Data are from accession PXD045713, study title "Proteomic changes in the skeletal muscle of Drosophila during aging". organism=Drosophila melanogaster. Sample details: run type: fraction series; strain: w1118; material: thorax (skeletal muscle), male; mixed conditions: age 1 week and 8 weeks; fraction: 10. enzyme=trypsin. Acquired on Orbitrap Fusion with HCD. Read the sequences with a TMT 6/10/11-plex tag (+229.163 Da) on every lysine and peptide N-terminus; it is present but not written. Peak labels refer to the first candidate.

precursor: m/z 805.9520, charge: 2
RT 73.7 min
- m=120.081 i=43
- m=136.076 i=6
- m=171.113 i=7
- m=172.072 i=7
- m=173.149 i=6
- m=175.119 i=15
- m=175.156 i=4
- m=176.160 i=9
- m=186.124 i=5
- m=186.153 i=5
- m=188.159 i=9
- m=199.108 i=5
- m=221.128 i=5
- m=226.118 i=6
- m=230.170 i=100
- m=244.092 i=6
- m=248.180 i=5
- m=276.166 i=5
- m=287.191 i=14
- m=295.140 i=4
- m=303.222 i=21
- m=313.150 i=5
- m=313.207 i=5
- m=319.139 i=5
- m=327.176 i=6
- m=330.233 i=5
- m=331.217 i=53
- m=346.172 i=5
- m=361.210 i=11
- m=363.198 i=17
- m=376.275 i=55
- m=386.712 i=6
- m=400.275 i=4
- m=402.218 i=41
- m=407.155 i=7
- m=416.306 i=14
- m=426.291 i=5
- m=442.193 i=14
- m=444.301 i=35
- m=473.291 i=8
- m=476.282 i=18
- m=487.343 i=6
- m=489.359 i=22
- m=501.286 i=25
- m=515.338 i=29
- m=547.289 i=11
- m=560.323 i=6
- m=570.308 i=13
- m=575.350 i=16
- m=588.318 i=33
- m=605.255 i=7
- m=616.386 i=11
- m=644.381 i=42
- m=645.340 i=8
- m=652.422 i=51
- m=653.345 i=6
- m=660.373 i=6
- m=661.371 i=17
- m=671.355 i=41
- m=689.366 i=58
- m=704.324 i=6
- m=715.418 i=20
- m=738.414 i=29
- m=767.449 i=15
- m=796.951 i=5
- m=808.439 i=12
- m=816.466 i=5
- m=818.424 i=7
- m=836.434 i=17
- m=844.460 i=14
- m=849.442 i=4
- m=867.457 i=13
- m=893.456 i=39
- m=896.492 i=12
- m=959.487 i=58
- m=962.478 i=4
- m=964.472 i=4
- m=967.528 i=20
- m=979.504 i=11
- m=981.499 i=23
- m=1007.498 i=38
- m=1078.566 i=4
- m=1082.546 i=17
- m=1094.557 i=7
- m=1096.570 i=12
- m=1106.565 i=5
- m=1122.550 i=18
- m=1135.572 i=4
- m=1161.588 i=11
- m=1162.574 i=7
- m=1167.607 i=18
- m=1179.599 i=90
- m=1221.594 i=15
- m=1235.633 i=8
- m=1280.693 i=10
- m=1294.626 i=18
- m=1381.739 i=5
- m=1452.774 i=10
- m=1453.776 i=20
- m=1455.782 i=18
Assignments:
* 136.076 = Imm-Y
* 230.170 = whole tag
* 303.222 = a1
* 331.217 = b1
* 376.275 = y1
* 416.306 = a2
* 426.291 = b2-H2O
* 444.301 = b2
* 487.343 = a3
* 489.359 = y2
* 515.338 = b3
* 616.386 = a4
* 644.381 = b4
* 652.422 = y3
* 715.418 = b5
* 767.449 = y4
* 796.951 = p-H2O^2
* 816.466 = a6
* 844.460 = b6
* 896.492 = y5
* 959.487 = b7
* 967.528 = y6
* 1078.566 = y7-H2O
* 1094.557 = a8
* 1096.570 = y7
* 1122.550 = b8
* 1167.607 = y8
* 1235.633 = b9
* 1280.693 = y9
Peptide matches:
1. TIAEAEDYLK, 0.99
Formula: C67[13C]8H121N13[15N]2O23 | Mass error: -4.6 ppm | Intensity explained: 41% | Backbone bonds with an ion: 9 of 9 | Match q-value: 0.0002 | Protein match: LD10135p (A16, Q9VK43) | Position in protein: 241-250 | Protein's organism: Drosophila melanogaster | Neutral mass: 1609.889 Da